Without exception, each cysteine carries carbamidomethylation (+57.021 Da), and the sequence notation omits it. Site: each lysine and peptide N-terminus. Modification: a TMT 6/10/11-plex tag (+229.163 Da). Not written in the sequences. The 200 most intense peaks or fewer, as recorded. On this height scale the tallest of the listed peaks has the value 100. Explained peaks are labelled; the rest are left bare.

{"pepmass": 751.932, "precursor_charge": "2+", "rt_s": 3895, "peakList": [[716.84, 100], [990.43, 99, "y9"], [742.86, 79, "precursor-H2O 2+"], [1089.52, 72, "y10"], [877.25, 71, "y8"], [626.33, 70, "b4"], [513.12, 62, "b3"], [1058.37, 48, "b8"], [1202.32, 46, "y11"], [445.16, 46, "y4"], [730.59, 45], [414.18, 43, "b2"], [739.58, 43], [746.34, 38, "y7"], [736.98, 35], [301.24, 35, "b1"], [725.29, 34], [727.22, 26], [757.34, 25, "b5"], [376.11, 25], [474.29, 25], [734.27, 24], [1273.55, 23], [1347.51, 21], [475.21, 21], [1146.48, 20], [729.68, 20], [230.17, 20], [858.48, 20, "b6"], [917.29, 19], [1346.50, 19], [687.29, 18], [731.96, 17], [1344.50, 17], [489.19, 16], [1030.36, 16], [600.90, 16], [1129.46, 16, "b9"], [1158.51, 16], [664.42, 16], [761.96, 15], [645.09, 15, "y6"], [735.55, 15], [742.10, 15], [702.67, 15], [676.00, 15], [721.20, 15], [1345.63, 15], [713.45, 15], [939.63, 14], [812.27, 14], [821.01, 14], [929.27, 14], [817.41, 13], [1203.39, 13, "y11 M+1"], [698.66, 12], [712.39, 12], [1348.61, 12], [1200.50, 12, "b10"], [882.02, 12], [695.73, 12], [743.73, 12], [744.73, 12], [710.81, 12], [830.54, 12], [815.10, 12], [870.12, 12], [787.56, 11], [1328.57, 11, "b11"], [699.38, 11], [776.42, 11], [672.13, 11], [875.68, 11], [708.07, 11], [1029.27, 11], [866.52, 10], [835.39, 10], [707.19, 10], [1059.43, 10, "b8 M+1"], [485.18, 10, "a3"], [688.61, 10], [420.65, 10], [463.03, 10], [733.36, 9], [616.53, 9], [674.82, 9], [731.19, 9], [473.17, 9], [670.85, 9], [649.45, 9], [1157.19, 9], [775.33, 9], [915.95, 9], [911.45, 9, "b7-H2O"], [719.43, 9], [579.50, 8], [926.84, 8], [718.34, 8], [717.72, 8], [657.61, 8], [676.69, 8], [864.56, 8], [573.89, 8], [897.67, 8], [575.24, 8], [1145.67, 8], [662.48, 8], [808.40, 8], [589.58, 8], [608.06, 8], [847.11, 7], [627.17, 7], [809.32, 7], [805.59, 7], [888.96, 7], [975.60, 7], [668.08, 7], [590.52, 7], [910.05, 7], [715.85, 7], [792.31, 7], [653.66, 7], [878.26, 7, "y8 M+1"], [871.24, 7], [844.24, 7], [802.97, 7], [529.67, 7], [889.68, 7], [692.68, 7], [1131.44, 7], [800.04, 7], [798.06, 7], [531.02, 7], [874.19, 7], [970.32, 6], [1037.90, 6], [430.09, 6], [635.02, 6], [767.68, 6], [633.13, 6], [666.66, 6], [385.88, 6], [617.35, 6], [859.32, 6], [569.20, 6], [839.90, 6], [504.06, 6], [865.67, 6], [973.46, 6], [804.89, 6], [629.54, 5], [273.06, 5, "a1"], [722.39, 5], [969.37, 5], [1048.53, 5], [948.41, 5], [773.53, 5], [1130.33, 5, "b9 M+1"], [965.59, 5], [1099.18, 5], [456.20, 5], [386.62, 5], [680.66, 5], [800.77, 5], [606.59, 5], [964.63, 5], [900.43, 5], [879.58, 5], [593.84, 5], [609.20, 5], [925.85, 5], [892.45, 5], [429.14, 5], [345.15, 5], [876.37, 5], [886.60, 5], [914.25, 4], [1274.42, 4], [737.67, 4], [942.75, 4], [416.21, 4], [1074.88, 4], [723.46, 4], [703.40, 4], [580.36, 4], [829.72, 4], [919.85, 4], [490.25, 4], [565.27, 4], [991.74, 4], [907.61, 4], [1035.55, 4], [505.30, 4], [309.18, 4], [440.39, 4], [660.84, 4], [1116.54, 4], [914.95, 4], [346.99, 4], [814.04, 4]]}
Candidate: ALVLMTAEAAQR (99%)
Share of listed intensity explained: 32%
Cleavages seen: 10 of 11
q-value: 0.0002
Source protein: Acetyl-CoA acetyltransferase, mitochondrial (Acat1, Q8QZT1)
Protein positions: 289-300
Protein's organism: Mus musculus
Peptide ends: one end was not made by the enzyme
Order not shown by the fragments: A7-E8

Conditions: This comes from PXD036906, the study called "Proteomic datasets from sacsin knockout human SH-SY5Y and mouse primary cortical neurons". Source organism: Mus musculus. Proteins were subjected to digestion with trypsin. MS/MS fragmentation: CID. Fragments were measured at unit resolution, so match them within 0.5 m/z.